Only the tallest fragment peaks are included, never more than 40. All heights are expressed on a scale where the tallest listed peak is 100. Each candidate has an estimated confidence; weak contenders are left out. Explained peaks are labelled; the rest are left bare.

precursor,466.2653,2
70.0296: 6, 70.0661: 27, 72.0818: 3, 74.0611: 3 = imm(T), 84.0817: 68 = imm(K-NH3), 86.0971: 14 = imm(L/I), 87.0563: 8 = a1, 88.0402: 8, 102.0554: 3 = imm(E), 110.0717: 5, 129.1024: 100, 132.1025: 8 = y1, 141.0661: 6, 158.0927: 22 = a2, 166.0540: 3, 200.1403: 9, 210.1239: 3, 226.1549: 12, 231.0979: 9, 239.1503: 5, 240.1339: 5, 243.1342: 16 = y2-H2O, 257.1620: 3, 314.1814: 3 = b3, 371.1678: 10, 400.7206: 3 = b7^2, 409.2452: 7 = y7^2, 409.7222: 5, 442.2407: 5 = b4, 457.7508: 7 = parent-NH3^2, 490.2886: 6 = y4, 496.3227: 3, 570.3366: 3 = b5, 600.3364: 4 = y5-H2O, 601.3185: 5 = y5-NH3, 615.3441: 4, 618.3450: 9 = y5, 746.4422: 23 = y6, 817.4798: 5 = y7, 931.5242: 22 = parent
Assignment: NAKQKTEL
Assignment confidence: very high, 99%
Theoretical neutral mass: 930.5134 Da
Precursor mass error: +2.8 ppm
Bond coverage: 6 of 7
Protein: Pericentrin (PCNT, O95613)
Protein's organism: Homo sapiens
Residues whose order the peaks leave open: T6-E7

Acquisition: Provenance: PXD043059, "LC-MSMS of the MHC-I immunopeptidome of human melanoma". Source species: Homo sapiens. The study maps the MHC class I immunopeptidome of human melanoma to identify tumor antigens for immunotherapy. HLA class I-bound peptides were immunopurified and sequenced by LC-MS/MS, and the peptides were identified against sample-specific databases built from RNA-sequencing. The deposited runs come from several melanoma samples (cell lines or tumor tissues), each injected once or twice, with no treatment groups. Sample conditions: extract: MHC class I immunoprecipitated peptides. No protease was used to prepare these peptides. Analysis was carried out on orbitrap.